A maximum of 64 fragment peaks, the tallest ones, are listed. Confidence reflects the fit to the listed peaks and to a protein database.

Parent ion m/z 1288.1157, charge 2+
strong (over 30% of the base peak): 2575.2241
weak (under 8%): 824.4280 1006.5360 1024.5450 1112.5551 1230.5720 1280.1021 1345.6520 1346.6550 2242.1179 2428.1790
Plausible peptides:
1. [Delta:H(2)C(2)]-TQVNQNITVTGYPGDKPVATMWE | doubtful, 30%
Measured neutral mass: 2574.217 Da
Fragment matches:
824.4280: b7
1006.5360: b9-H2O
1024.5450: b9
1112.5551: b21-H2O++
1230.5720: y11
1345.6520: b12
1346.6550: b12 isotope
2242.1179: b21
2428.1790: b22

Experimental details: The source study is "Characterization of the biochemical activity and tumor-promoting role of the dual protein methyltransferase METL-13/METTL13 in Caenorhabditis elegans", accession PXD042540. Sample species: Caenorhabditis elegans. Digest: Glu-C.